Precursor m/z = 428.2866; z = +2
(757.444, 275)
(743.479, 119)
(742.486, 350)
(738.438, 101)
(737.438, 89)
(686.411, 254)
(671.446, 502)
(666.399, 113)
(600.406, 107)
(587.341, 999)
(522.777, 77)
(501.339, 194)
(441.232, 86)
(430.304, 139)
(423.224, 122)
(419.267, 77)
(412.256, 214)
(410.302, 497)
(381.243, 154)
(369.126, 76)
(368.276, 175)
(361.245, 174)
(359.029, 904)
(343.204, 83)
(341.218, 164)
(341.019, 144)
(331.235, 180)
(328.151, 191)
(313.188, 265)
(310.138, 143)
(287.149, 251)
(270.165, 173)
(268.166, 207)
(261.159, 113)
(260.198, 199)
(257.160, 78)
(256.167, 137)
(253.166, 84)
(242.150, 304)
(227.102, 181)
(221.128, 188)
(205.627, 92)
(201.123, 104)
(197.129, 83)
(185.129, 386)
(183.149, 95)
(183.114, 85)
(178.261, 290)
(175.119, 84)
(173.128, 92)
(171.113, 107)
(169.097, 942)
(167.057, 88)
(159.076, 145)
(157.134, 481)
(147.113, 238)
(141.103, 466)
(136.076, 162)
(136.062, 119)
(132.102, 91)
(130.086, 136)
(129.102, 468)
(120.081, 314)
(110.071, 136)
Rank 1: IAAVAVALK
Match probability: 99%
Explained intensity: 30%
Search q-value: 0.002
Source protein: Serine hydroxymethyltransferase, mitochondrial (SHMT2, P34897)
Protein positions: 332-340
Precursor neutral mass: 854.559 Da
Fragment ions: 671.45: y7, 157.13: a2, 129.10: y1-H2O, 185.13: b2, 742.49: y8, 242.15: AAV internal, 313.19: AAVA internal, 147.11: y1, 260.20: y2, 501.34: y5, 331.24: y3, 341.22: AVAV internal, 430.30: y4, 256.17: b3, 130.09: y1-NH3, 600.41: y6

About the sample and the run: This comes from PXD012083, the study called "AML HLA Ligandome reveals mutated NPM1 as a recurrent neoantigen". Derived from Homo sapiens. Experimental condition: clinical group: acute myeloid leukemia; extract: HLA-bound peptides (immunoprecipitation). Digestion enzyme: none used. Fragmentation type: HCD.